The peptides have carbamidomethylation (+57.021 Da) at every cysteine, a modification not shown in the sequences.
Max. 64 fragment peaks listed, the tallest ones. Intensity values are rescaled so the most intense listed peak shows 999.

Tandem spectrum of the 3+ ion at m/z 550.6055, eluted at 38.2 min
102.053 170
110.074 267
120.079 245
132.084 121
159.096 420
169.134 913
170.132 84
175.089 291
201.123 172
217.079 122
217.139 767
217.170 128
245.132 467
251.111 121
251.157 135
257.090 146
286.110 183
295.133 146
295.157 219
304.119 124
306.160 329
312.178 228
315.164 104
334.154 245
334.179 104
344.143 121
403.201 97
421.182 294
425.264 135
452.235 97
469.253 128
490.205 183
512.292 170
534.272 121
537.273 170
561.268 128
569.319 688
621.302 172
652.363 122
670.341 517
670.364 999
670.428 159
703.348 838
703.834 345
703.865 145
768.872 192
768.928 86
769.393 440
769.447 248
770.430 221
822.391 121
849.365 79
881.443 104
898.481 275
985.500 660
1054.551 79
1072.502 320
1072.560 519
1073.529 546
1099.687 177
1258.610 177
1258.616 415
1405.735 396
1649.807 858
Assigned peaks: {"Imm-F": 120.08, "a2": 217.14, "b2": 245.13, "y2": 312.18, "y3": 425.26, "y4": 512.29, "y5": 569.32, "y11-NH3²⁺": 621.30, "y6-H2O": 652.36, "y6": 670.36, "y12²⁺": 703.35, "y13²⁺": 768.87, "y7": 769.45, "y8-NH3": 881.44, "y8": 898.48, "y9": 985.50, "y11": 1258.62, "parent": 1649.81}
First choice: LMFWSSEVTGSLHR
Conf.: 99%
Close rivals: -
Mods: none
Calculated mass: 1648.8032 Da
Bonds covered: 11 of 13
Organism: Mus musculus
Precursor neutral mass: 1648.795 Da
Order taken from the database: W4-S5, H13-R14

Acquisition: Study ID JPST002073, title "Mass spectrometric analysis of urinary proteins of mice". Species: Mus musculus. The study identifies urinary proteins that rise when proximal tubular endocytic uptake via megalin is lost. Urine from conditional megalin knockout mice was compared with control mice, and urine from cilastatin-treated C57BL/6J mice with vehicle-treated mice, with four mice per group and two injections per sample. Sample conditions: material: urine. Proteins were subjected to digestion with trypsin. The mass spectrometer used for acquisition was TripleTOF 5600.